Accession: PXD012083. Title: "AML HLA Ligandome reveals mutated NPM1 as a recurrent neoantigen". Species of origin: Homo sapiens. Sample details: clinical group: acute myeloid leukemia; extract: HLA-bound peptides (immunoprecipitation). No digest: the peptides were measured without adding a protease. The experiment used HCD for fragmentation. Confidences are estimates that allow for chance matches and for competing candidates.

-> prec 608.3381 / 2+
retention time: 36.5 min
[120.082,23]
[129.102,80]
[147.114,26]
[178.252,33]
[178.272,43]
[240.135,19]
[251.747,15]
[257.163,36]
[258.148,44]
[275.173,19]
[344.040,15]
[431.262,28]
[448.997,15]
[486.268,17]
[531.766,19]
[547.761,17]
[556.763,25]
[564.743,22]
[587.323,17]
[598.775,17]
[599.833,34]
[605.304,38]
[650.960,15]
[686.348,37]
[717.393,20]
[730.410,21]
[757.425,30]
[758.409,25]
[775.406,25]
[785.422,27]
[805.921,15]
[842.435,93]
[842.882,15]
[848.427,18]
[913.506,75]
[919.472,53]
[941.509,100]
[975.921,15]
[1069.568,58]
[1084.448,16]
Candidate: RTLDEAVGVQK
How sure: very strong, 99%
PTMs: none; Theoretical neutral mass: 1214.6619 Da; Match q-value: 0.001; From protein: Bridge-like lipid transfer protein family member 2 (BLTP2, Q14667); Taxon: Homo sapiens; Residues whose order the peaks leave open: R1-D4, E5-A6
Identified fragments: {"y1-H2O": 129.102, "y1": 147.114, "y2-H2O": 257.163, "y2-NH3": 258.148, "y2": 275.173, "y4": 431.262, "b4": 486.268, "prec-NH3++": 599.833, "b6": 686.348, "y7": 730.410, "a7": 757.425, "b7": 785.422, "b8": 842.435, "a9": 913.506, "b9": 941.509, "b10": 1069.568}